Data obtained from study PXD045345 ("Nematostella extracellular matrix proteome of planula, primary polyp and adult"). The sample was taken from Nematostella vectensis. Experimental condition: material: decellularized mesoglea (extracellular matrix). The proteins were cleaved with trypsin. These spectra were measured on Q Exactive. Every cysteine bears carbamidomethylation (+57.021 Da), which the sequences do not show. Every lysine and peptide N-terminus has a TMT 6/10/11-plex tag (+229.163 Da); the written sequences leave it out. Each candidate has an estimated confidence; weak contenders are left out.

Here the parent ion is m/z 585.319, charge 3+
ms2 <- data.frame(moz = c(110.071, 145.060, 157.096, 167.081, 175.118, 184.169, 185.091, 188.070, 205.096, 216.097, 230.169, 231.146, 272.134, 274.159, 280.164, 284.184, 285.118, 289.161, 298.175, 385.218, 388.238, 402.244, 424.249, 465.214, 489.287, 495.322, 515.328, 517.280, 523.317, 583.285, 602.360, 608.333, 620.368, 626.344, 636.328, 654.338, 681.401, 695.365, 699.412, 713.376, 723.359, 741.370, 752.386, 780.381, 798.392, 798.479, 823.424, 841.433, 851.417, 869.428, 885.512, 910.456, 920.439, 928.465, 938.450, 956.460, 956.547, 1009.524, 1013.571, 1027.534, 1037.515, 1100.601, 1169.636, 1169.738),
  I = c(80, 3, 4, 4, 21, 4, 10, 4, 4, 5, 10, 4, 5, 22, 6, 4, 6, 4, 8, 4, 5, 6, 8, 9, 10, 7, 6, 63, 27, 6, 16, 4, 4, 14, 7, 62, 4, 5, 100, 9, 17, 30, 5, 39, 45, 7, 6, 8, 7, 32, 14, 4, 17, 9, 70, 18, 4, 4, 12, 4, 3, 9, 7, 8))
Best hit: GTEHSGASVPSILNR, 0.99
Modified residues: only the fixed ones
Theoretical neutral mass: 1752.9322 Da
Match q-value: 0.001
Protein: V-type proton ATPase subunit a (NEMVEDRAFT_v1g234753, A7S1B9)
Location: 349-363
Observed mass: 1752.935 Da
Stretches of unproven order: G1-T2
What each peak is: 110.071 -> immonium H | 145.060 -> internal SG | 157.096 -> internal PS-CO | 167.081 -> internal PS-H2O | 175.118 -> y1 | 185.091 -> internal PS | 216.097 -> internal SGA | 230.169 -> cleaved tag | 272.134 -> y2-NH3 | 280.164 -> internal PSI-H2O | 289.161 -> y2 | 298.175 -> internal PSI | 385.218 -> y3-NH3 | 388.238 -> b2 | 402.244 -> y3 | 489.287 -> a3 | 515.328 -> y4 | 517.280 -> b3 | 602.360 -> y5 | 626.344 -> a4 | 636.328 -> b4-H2O | 654.338 -> b4 | 681.401 -> y6-H2O | 699.412 -> y6 | 713.376 -> a5 | 723.359 -> b5-H2O | 741.370 -> b5 | 780.381 -> b6-H2O | 798.392 -> b6 | 798.479 -> y7 | 841.433 -> a7 | 851.417 -> b7-H2O | 869.428 -> b7 | 885.512 -> y8 | 928.465 -> a8 | 938.450 -> b8-H2O | 956.460 -> b8 | 956.547 -> y9 | 1013.571 -> y10 | 1037.515 -> b9-H2O | 1100.601 -> y11